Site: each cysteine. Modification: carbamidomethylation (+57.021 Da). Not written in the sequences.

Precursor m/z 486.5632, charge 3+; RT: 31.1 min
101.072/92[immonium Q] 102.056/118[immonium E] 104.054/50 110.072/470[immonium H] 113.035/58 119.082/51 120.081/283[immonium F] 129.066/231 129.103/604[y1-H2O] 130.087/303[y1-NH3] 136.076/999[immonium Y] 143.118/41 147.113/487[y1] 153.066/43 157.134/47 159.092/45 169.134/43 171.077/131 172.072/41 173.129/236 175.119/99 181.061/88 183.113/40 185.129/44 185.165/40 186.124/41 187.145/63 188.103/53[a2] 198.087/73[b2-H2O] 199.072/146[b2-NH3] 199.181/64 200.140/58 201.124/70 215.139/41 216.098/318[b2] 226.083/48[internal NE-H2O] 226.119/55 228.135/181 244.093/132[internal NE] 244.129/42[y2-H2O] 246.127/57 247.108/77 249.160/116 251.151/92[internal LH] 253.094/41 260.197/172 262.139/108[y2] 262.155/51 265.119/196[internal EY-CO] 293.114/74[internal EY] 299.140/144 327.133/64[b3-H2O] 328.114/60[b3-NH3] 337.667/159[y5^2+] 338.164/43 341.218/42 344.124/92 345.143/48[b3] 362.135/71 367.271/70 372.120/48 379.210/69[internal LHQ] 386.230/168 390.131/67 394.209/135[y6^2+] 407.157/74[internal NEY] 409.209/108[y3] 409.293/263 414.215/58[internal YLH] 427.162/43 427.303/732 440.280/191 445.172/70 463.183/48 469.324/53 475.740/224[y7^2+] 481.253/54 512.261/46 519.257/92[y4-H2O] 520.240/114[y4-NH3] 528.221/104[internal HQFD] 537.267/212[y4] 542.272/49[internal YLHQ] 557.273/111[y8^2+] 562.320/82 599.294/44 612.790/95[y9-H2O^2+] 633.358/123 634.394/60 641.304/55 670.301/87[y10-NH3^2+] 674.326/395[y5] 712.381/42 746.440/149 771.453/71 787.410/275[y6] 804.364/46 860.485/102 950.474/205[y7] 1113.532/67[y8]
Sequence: TNEYYLHQFDK (confidence 99%)
Chemical formula: C67H92N16O21
Mass error: +3.8 ppm
Explained intensity: 58%
Source protein: Neutral and basic amino acid transport protein rBAT-like (LOC116304662, A0A6P8ITS1)
Residues: 216-226
Termini: one end was not made by the enzyme
Order taken from the database: T1-N2

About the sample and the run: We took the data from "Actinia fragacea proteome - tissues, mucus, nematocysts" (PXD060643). Derived from Actinia fragacea. SDT lysis with sonication (tissues homogenised), FASP with trypsin digestion, C18 desalting; nano-LC-MS/MS on PepMap C18 column, Q Exactive HF, positive mode, data-dependent top-15 acquisition. Sample conditions: extract: SDT buffer protein extract, trypsin digest. Enzyme: trypsin. Note that the data were acquired on Q Exactive HF with HCD fragmentation.